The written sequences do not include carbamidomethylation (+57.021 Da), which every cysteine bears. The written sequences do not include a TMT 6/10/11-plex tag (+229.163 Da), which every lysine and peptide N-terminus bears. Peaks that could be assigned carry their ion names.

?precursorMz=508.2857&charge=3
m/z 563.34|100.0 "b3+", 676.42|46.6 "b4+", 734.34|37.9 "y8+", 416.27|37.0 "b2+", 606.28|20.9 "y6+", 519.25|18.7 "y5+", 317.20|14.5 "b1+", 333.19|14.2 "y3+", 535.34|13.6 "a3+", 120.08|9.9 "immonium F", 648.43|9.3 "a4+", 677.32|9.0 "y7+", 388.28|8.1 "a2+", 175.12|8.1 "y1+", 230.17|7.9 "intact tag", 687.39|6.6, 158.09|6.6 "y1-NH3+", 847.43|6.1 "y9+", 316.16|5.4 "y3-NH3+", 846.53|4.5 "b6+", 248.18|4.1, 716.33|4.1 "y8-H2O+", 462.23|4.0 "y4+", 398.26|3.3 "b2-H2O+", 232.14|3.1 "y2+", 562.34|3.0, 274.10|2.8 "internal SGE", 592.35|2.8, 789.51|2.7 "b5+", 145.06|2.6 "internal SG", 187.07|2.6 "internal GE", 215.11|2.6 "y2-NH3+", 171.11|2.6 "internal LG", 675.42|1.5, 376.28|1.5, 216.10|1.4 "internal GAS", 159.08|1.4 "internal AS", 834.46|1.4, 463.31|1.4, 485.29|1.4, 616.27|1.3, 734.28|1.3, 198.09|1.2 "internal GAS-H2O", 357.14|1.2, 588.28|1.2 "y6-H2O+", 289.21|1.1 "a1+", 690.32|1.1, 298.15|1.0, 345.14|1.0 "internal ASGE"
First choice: SVFILGASGETGR (secure, 99%)
Elemental formula: C64[13C]4H112N17[15N]O21
Theoretical neutral mass: 1521.8354 Da
Explained intensity: 93%
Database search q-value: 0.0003
Protein match: Protein HTATIP2 (HTATIP2, Q9BUP3)
Species: Homo sapiens
Precursor neutral mass: 1521.835 Da
Order not shown by the fragments: none

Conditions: Sampled organism(s): Homo sapiens. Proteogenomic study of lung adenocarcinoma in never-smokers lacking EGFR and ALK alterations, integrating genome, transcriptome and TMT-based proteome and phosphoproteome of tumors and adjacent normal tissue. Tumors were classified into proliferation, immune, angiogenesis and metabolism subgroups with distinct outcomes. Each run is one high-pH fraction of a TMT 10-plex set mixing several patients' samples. Sample details: material: lung tissue; clinical group: never-smoker lung adenocarcinoma without EGFR or ALK alteration; extract: tryptic peptides, high-pH reversed-phase fraction, global proteome; fraction: 18. Protease: trypsin. Instrument = Q Exactive; fragmentation = HCD.